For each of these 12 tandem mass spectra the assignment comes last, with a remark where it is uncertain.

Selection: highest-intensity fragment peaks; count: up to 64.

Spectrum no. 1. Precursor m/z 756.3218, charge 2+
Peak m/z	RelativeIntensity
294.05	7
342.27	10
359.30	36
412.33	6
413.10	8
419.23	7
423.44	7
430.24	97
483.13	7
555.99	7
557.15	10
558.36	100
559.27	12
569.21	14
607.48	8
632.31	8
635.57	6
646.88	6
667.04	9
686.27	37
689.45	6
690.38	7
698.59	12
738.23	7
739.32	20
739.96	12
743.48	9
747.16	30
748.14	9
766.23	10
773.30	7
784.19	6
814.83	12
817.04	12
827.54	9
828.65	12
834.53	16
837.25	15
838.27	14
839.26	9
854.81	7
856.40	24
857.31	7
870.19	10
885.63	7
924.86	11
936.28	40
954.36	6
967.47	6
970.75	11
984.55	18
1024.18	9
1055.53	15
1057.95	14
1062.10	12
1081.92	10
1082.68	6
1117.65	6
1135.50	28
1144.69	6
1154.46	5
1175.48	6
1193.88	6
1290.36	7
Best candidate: EAS(+79.97)SDDVAVQAPSR [favoured]; else EASS(+79.97)DDVAVQAPSR [outside chance]
Measured neutral mass: 1510.629 Da
Matched peaks (top candidate):
- y3-NH3, 342.27
- y3, 359.30
- y4-H2O, 412.33
- y4, 430.24
- y5, 558.36
- y5 13C, 559.27
- y12-H3PO4^2, 607.48
- b6-H2O, 667.04
- b7-H3PO4, 686.27
- b7-H2O, 766.23
- b7, 784.19
- y8, 827.54
- b8-H2O, 837.25
- b9-H3PO4, 856.40
- b9-H3PO4 13C, 857.31
- b9-H2O, 936.28
- b9, 954.36
- b10-H3PO4, 984.55
- b11-H3PO4, 1055.53
- b11-H2O, 1135.50
- y11, 1144.69

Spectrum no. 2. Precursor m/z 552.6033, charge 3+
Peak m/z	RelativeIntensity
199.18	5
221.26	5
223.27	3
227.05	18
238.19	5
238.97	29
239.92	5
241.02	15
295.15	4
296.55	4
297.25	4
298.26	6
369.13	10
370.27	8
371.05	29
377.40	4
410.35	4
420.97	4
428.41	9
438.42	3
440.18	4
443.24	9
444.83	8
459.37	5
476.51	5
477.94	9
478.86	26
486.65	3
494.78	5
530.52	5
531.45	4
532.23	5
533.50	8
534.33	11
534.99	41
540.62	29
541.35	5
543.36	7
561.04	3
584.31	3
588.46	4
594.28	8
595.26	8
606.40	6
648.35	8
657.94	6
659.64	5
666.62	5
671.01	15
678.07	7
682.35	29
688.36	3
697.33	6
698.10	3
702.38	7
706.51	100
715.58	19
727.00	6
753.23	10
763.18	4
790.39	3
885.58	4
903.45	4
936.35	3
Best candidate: LLAFSGLGGSASS(+79.97)PSPK [favoured]; else LLAFSGLGGSASSPS(+79.97)PK [outside chance]
Measured neutral mass: 1654.788 Da
Matched peaks (top candidate):
- a2, 199.18
- b2, 227.05
- y4, 428.41
- b10-H2O^2, 443.24
- y10^2, 477.94
- b11-H2O^2, 478.86
- b5, 532.23
- y11^2, 534.33
- y6-H3PO4, 584.31
- y5, 595.26
- b15-H3PO4^2, 657.94
- y14-H2O^2, 671.01
- y6, 682.35
- b7, 702.38
- y15^2, 715.58
- y7, 753.23
- b10, 903.45

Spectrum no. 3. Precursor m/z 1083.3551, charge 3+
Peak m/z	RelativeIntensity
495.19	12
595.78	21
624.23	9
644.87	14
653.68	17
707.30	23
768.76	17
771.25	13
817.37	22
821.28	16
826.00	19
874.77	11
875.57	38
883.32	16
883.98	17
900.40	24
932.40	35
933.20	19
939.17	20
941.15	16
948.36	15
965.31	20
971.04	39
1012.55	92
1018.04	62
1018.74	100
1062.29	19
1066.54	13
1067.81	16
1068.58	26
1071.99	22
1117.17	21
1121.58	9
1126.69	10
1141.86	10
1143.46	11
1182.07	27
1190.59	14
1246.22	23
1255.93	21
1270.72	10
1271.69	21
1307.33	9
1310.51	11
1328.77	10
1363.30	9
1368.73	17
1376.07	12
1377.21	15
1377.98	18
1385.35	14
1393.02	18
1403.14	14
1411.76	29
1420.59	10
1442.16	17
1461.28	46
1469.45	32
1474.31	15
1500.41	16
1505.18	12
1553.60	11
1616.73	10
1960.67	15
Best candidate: AAADS(+79.97)DEEEEEEDDDDDS(+79.97)YHNPDQYGK [secure]
Mass error: -0.8 ppm; Measured neutral mass: 3247.043 Da
Matched peaks:
- y4, 495.19
- y10-H3PO4^2, 595.78
- y10^2, 644.87
- y6, 707.30
- b8-H3PO4, 771.25
- y13^2, 817.37
- y7, 821.28
- y14-H3PO4^2, 826.00
- y14^2 or b16-H3PO4^2, 874.77
- y15-H3PO4^2, 883.32
- b9-H3PO4, 900.40
- y15^2, 932.40
- y24^3 or y17-H3PO4^2, 1012.55
- y9, 1121.58
- y19^2 or y10-H3PO4, 1190.59
- b21^2, 1271.69
- y22^2, 1377.21
- b12, 1385.35
- y23-H3PO4^2, 1411.76
- y12-H3PO4, 1420.59
- y24-H3PO4^2, 1469.45
- b25-H3PO4^2, 1474.31
- b13, 1500.41
- y25^2, 1553.60
- b17, 1960.67

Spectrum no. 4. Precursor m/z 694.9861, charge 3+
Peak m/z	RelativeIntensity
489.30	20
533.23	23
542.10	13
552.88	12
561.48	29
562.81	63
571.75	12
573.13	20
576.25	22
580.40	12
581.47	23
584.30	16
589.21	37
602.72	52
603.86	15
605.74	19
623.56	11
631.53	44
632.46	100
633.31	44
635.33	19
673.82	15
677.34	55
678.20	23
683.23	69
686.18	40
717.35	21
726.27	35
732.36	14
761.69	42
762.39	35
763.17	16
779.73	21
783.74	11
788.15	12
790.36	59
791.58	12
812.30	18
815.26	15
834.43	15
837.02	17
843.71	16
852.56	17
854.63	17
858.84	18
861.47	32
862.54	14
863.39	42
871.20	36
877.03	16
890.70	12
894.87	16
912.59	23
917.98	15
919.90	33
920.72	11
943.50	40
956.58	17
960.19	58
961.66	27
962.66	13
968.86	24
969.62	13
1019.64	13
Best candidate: DIHLDS(+79.97)VTGGM(+15.99)ASAATEALK [uncertain]; else DIHLDSVT(+79.97)GGM(+15.99)ASAATEALK [outside chance]
Measured neutral mass: 2081.936 Da
Matched peaks (top candidate):
- b10-H3PO4^2, 489.30
- y5, 561.48
- b11-H3PO4^2, 562.81
- y6, 632.46
- y6 13C, 633.31
- b14-H3PO4^2, 677.34
- b14^2, 726.27
- y8, 790.36
- y9, 861.47
- y9 13C, 862.54
- b18-H3PO4^2 or b8-H3PO4, 863.39
- b17^2, 877.03
- b18^2, 912.59
- b8, 961.66
- b8 13C, 962.66

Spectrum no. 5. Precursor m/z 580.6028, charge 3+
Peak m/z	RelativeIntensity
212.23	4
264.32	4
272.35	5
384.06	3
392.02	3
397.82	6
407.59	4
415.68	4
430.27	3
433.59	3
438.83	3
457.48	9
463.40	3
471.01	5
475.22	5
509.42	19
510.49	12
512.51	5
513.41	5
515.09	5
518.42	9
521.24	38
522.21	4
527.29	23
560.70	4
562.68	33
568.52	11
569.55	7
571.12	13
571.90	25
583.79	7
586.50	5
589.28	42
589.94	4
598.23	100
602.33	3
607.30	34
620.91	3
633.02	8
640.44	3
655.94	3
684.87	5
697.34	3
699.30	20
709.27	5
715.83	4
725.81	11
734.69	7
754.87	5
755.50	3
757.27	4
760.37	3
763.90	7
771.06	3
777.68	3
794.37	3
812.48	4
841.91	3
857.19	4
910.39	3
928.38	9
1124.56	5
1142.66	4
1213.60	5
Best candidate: TS(+79.97)SSGGTAGAALTAPSAPR [outside chance]; else TSS(+79.97)SGGTAGAALTAPSAPR [outside chance]; else TSSS(+79.97)GGTAGAALTAPSAPR [outside chance]; else TSSSGGT(+79.97)AGAALTAPSAPR [outside chance]
Measured neutral mass: 1738.787 Da
Matched peaks (top candidate):
- b11-H3PO4^2, 415.68
- y4, 430.27
- y5-H2O, 509.42
- b12^2, 521.24
- y5, 527.29
- b13-H2O^2, 562.68
- b13^2, 571.90
- y6, 598.23
- b14^2, 607.30
- y14^2, 620.91
- b15^2, 655.94
- y7, 699.30
- b17-H2O^2, 725.81
- y18-H3PO4^2, 771.06
- y8-H2O, 794.37
- y8, 812.48
- b10, 857.19
- b11, 928.38
- b14, 1213.60

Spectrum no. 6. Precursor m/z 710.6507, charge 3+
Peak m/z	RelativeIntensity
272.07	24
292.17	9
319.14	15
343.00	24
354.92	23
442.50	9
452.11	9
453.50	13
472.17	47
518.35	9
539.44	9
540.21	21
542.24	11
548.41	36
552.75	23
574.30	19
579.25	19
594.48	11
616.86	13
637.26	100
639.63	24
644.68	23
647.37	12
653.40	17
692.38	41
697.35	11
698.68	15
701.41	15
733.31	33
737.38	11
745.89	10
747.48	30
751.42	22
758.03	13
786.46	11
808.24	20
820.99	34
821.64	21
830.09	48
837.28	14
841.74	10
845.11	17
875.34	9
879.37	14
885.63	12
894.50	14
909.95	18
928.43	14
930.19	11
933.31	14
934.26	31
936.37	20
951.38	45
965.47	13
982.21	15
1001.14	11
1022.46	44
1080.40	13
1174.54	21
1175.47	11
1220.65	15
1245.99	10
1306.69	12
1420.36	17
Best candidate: AEAAEPAGPAAVEEEAPTS(+79.97)PR [probable]; else AEAAEPAGPAAVEEEAPT(+79.97)SPR [outside chance]
Mass error: -0.5 ppm; Measured neutral mass: 2128.930 Da
Matched peaks (top candidate):
- b3 or y2, 272.07
- y5^2, 319.14
- b4, 343.00
- b5, 472.17
- b12^2, 518.35
- y4, 540.21
- y9^2, 548.41
- y5, 637.26
- b14^2, 647.37
- b8, 697.35
- y14^2, 745.89
- b16^2, 747.48
- y16-H2O^2, 820.99
- y16^2, 830.09
- y7, 837.28
- y17^2, 894.50
- y18^2 or b19^2, 930.19
- b11, 936.37
- y19^2, 965.47

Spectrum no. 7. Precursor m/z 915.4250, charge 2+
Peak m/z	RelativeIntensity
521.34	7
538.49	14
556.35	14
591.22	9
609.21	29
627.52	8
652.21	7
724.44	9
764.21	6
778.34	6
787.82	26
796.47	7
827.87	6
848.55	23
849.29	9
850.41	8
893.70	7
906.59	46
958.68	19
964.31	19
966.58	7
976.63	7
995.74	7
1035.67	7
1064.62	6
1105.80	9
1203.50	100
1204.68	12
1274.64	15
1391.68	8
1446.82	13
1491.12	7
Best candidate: SAPAGTAAPAAAGPSGSS(+79.97)PPK [favoured]; else SAPAGTAAPAAAGPSGS(+79.97)SPPK [outside chance]
Measured neutral mass: 1828.835 Da
Matched peaks (top candidate):
- b7-H2O, 538.49
- b7, 556.35
- b8-H2O, 609.21
- b8, 627.52
- y6, 652.21
- b9, 724.44
- y18^2 or y19-H3PO4^2, 787.82
- b11-H2O, 848.55
- y9, 893.70
- precursor-H2O^2, 906.59
- y10, 964.31
- a13, 966.58
- b13-H2O, 976.63
- y11, 1035.67
- y13-H3PO4, 1105.80
- y13, 1203.50
- y13 13C, 1204.68
- y14, 1274.64
- b18-H3PO4, 1391.68
- y16, 1446.82

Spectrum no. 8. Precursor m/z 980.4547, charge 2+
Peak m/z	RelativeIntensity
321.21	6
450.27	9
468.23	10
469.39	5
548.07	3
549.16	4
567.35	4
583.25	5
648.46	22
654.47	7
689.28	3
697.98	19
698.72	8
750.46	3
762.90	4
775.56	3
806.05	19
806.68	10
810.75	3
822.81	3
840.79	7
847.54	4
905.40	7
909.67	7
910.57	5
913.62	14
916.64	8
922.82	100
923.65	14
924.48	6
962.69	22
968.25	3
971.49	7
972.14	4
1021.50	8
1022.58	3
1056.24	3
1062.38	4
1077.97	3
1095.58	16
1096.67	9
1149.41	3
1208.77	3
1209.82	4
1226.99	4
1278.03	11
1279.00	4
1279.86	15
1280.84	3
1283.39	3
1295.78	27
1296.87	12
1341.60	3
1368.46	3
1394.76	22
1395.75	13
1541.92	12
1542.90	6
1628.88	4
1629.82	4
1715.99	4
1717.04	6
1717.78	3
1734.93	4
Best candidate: (-17.03)-QAS(+79.97)SEVSLRPTSSVFSSK [probable]; else (-17.03)-QASS(+79.97)EVSLRPTSSVFSSK [outside chance]
Mass error: -1.9 ppm; Measured neutral mass: 1958.895 Da
Matched peaks (top candidate):
- y3, 321.21
- y4-H2O, 450.27
- y4 or b5-H3PO4, 468.23
- b5-H2O, 548.07
- b5-NH3, 549.16
- y12^2 or b13-H3PO4^2, 648.46
- y6, 654.47
- y13^2 or b14-H3PO4^2, 697.98
- y15^2, 806.05
- precursor-H2O^2, 971.49
- b9, 1021.50
- b9 13C, 1022.58
- y10, 1095.58
- y10 13C, 1096.67
- y12, 1295.78
- y12 13C, 1296.87
- y13 or b14-H3PO4, 1394.76
- b15-H3PO4, 1541.92
- b15-H3PO4 13C, 1542.90
- b16-H3PO4, 1628.88
- b16-H3PO4 13C, 1629.82
- b17-H3PO4, 1715.99

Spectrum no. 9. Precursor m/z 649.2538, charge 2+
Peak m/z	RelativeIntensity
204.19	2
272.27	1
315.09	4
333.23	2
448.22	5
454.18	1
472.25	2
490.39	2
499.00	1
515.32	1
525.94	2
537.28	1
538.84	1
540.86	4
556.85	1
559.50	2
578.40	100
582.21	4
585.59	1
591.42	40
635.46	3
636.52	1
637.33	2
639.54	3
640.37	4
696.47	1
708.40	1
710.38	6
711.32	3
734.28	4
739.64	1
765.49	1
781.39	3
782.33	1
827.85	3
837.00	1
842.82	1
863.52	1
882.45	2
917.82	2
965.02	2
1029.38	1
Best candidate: T(+79.97)SM(+15.99)TAYVDEGK [uncertain]; else TS(+79.97)M(+15.99)TAYVDEGK [uncertain]
Measured neutral mass: 1296.493 Da
Matched peaks (top candidate):
- y2, 204.19
- y3-H2O, 315.09
- y3, 333.23
- y4, 448.22
- precursor-H2O^2, 640.37
- y6, 710.38
- y6 13C, 711.32
- b6-NH3, 734.28
- y7, 781.39
- y7 13C, 782.33

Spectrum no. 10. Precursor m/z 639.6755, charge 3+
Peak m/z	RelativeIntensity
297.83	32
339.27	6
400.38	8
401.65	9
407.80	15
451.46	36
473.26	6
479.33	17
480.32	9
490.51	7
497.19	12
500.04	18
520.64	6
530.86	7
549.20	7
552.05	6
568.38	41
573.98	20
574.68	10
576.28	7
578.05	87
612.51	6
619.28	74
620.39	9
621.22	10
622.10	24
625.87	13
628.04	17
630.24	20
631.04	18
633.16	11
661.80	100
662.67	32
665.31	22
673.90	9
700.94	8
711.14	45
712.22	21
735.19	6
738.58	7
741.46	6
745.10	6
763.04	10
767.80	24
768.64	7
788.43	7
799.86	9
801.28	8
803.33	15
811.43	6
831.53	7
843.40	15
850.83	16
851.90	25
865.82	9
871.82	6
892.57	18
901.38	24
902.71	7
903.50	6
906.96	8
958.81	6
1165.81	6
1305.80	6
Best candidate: GTGPALVS(+79.97)PRPPLPPGAPR [probable]
Mass error: +0.7 ppm; Measured neutral mass: 1916.005 Da
Matched peaks:
- y6^2, 297.83
- y4, 400.38
- y9^2, 451.46
- b6-H2O or y5-H2O, 479.33
- y5 or b6, 497.19
- y16^3 or a7, 568.38
- y6-H2O, 576.28
- y11^2, 578.05
- y12-H3PO4^2, 612.51
- b8-H3PO4, 665.31
- y13^2 or b14^2, 711.14
- y14^2, 767.80
- y15^2, 803.33
- y16^2, 851.90
- y9, 901.38

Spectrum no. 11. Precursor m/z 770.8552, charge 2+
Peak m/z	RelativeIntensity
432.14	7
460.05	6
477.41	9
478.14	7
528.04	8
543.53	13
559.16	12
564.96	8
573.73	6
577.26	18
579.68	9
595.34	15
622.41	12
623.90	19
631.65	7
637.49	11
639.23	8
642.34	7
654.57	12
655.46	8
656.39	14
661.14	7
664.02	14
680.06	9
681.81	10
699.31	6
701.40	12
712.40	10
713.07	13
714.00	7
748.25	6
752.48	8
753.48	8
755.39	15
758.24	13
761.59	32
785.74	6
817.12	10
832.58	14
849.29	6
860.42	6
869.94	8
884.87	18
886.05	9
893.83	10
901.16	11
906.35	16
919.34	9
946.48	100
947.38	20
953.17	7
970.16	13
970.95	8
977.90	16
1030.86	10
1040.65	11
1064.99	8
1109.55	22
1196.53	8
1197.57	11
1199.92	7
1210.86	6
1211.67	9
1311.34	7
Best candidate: SSAVSYPQVPNS(+79.97)PK [secure]
Mass error: -0.8 ppm; Measured neutral mass: 1539.696 Da
Matched peaks:
- b5, 432.14
- b6-H2O, 577.26
- b6, 595.34
- y5, 622.41
- precursor-H2O^2, 761.59
- y7, 849.29
- b9, 919.34
- y8, 946.48
- y8 13C, 947.38
- y9, 1109.55
- y10, 1196.53
- y11-H3PO4, 1197.57

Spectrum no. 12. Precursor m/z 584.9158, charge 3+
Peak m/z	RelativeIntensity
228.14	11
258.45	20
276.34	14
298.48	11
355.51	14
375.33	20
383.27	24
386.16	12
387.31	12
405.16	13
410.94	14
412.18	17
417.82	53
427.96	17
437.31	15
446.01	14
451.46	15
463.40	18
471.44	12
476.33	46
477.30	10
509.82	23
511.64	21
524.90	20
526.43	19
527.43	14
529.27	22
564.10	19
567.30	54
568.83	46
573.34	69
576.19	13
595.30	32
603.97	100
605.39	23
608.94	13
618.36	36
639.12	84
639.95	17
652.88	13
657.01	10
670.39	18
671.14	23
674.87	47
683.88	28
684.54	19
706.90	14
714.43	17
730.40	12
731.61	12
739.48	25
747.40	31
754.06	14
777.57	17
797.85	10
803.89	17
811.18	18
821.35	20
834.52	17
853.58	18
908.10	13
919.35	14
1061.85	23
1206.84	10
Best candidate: GSGS(+79.97)PEPGGLSEAAAEEK [probable]; else GS(+79.97)GSPEPGGLSEAAAEEK [outside chance]
Mass error: +0.3 ppm; Measured neutral mass: 1751.726 Da
Matched peaks (top candidate):
- y2, 276.34
- y3, 405.16
- y8^2, 417.82
- b10-H2O^2, 451.46
- y4, 476.33
- y4 13C, 477.30
- a6, 567.30
- b6, 595.30
- b13^2, 603.97
- y6, 618.36
- b14^2, 639.12
- b15^2, 674.87
- y7-NH3 or b16-H2O^2, 730.40
- b16^2, 739.48
- y7, 747.40
- b17^2, 803.89
- y8, 834.52
- b10, 919.35

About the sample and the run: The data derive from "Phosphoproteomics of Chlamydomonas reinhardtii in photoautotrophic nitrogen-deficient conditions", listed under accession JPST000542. The study asks which phosphorylation events depend on the kinase TAR1 in Chlamydomonas reinhardtii under photoautotrophic nitrogen-deficient conditions with air containing 5% CO2. Wild type, the tar1-1 mutant and a third line (C1, probably a complemented line) were sampled at 0, 0.5 and 6 h, with four replicates each, for phosphoproteomics. The sample was digested using trypsin. Spectrometer: LTQ Orbitrap. Low-resolution MS/MS; allow 0.5 m/z on fragment masses.